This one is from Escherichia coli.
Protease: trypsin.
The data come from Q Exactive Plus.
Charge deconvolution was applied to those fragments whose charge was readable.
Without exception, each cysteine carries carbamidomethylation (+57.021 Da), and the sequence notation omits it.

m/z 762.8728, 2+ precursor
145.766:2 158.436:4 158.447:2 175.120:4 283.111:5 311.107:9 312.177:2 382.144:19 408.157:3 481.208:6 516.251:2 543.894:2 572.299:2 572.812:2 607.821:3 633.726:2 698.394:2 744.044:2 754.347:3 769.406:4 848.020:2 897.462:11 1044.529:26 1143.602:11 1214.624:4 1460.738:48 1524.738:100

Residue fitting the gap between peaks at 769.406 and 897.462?
Here the gap is 128.056, a match for glutamine (Q) with its residue mass of 128.059.

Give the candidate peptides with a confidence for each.
M(ox)YAVFQSGGKQHR
Reliability: 99%

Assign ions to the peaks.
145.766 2 ?
158.436 4 ?
158.447 2 ?
175.120 4 y1
283.111 5 a2
311.107 9 b2
312.177 2 y2
382.144 19 b3
408.157 3 ?
481.208 6 b4
516.251 2 ?
543.894 2 ?
572.299 2 y10^2
572.812 2 ?
607.821 3 y11^2
633.726 2 ?
698.394 2 ?
744.044 2 ?
754.347 3 prec-17^2
769.406 4 y7
848.020 2 ?
897.462 11 y8
1044.529 26 y9
1143.602 11 y10
1214.624 4 y11
1460.738 48 ?
1524.738 100 prec